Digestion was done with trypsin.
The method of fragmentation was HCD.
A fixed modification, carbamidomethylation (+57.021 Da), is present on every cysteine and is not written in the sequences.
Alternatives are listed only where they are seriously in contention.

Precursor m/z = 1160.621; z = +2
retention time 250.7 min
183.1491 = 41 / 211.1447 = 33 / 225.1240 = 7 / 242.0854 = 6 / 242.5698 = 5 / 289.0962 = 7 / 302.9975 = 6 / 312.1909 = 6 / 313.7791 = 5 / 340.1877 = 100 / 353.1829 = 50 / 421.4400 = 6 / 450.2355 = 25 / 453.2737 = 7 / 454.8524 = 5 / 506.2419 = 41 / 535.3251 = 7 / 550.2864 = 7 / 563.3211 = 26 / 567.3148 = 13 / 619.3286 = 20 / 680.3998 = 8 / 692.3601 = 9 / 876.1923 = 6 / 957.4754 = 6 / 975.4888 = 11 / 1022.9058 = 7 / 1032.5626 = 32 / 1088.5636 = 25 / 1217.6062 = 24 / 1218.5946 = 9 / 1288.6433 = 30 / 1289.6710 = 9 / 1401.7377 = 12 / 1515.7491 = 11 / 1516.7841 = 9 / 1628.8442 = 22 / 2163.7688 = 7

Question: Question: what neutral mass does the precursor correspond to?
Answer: Neutral mass = 2 × (m/z − 1.00728) = 2319.227 Da.

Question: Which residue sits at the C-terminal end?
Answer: Residue: lysine (K).

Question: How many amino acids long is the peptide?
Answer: Residues: 20.

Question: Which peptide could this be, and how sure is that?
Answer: {"[Gln->pyro-Glu]-QIQPLELNLAELQDLLCQAK": "very high"}

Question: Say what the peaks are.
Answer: {"340.1877": "int. PLE", "353.1829": "b3", "506.2419": "y4", "183.1491": "int. PL-CO", "211.1447": "int. PL", "1032.5626": "b9", "1288.6433": "y11", "563.3211": "b5", "450.2355": "b4", "1088.5636": "y9", "1217.6062": "y10", "1628.8442": "y14", "619.3286": "y5", "567.3148": "int. PLELN", "1401.7377": "y12", "975.4888": "y8", "692.3601": "b6", "680.3998": "int. PLELNL", "225.1240": "b2", "535.3251": "a5", "289.0962": "int. CQ", "957.4754": "y8-H2O"}